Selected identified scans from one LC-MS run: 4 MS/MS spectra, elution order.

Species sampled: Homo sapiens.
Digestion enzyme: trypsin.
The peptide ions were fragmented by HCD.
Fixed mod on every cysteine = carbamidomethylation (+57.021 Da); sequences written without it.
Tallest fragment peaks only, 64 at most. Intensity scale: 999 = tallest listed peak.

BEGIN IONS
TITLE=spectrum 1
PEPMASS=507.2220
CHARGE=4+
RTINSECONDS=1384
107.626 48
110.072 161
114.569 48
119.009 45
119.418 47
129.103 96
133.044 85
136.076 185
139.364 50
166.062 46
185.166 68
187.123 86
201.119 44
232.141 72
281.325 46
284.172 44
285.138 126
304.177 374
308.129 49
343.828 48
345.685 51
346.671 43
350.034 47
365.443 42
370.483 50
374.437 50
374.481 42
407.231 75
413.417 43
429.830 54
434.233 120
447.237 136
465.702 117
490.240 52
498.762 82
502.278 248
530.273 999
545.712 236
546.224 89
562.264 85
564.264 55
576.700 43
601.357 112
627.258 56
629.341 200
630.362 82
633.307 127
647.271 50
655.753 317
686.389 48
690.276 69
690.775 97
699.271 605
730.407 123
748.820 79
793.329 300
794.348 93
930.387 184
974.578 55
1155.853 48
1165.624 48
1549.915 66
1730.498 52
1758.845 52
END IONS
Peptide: RFPEVSGYCHCADSQGR
Chance of being right: 0.99
Share of listed intensity explained: 59%; Backbone bonds with an ion: 11 of 16; Observed mass: 2024.859 Da
Peak identities: 232.14 [y2]; 447.24 [y4]; 562.26 [y5]; 793.33 [y7]; 930.39 [y8]; 465.70 [y8++]; 545.71 [y9++]; 655.75 [y11++]; 699.27 [y12++]; 304.18 [b2]; 201.12 [b3++]; 530.27 [b4]; 629.34 [b5]; 502.28 [a4]; 110.07 [imm. H]; 133.04 [imm. C(cam)]; 136.08 [imm. Y]

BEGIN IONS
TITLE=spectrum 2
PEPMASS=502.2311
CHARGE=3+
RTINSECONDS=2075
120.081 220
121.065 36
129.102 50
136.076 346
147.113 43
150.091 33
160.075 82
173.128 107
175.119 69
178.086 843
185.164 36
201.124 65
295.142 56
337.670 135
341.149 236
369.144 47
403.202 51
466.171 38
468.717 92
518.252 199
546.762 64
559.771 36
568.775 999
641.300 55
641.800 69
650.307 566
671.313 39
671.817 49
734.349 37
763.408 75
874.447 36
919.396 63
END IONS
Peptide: [Acetyl]-YYTVFDRDNNR
Chance of being right: 0.99
Share of listed intensity explained: 86%; Backbone bonds with an ion: 7 of 10; Observed mass: 1503.671 Da
Peak identities: 175.12 [y1]; 403.20 [y3]; 337.67 [y5++]; 468.72 [y7++]; 518.25 [y8++]; 568.78 [y9++]; 650.31 [y10++]; 369.14 [b2]; 919.40 [y7-NH3]; 559.77 [y9-H2O++]; 641.30 [y10-H2O++]; 178.09 [a1]; 341.15 [a2]; 173.13 [internal-TV-CO]; 201.12 [internal-TV]; 120.08 [imm. F]; 136.08 [imm. Y]; 641.80 [y10-H2O++ isotope]

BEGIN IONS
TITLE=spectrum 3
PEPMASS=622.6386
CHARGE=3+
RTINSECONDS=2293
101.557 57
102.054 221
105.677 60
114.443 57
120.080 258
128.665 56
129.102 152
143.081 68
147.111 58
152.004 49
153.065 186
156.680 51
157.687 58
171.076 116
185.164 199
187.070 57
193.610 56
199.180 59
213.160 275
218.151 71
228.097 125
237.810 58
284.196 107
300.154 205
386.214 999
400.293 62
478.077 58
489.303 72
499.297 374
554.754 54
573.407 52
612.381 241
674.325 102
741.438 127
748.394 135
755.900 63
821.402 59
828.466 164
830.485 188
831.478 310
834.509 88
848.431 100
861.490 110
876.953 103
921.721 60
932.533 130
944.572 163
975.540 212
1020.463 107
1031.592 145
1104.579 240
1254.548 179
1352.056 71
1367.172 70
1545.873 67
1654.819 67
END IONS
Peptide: [Acetyl]-AGGENYKEFSELLPNR
Chance of being right: 0.99
Share of listed intensity explained: 49%; Backbone bonds with an ion: 9 of 15; Observed mass: 1864.894 Da
Peak identities: 386.21 [y3]; 193.61 [y3++]; 499.30 [y4]; 612.38 [y5]; 741.44 [y6]; 828.47 [y7]; 975.54 [y8]; 1104.58 [y9]; 848.43 [y14++]; 171.08 [b2]; 228.10 [b3]; 1254.55 [b11]; 153.07 [b2-H2O]; 143.08 [a2]; 187.07 [internal-GE]; 102.05 [imm. E]; 120.08 [imm. F]

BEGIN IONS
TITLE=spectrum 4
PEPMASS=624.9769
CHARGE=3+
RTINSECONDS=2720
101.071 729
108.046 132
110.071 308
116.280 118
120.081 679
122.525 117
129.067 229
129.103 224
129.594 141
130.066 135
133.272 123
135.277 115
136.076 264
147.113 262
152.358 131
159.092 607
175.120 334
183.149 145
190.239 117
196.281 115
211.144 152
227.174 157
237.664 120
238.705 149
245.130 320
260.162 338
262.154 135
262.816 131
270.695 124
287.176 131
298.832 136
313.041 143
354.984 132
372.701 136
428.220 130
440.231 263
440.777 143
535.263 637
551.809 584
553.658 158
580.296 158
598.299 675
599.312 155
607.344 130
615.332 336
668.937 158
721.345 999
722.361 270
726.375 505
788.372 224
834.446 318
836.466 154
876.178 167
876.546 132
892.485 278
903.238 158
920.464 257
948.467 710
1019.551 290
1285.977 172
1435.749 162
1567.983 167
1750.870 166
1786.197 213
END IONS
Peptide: [Acetyl]-HLFSAQQANLWCLSR
Chance of being right: 0.99
Share of listed intensity explained: 38%; Backbone bonds with an ion: 7 of 14; Observed mass: 1871.909 Da
Peak identities: 175.12 [y1]; 262.15 [y2]; 535.26 [y4]; 721.35 [y5]; 948.47 [y7]; 440.23 [b3]; 598.30 [b5]; 580.30 [b5-H2O]; 101.07 [imm. Q]; 110.07 [imm. H]; 120.08 [imm. F]; 159.09 [imm. W]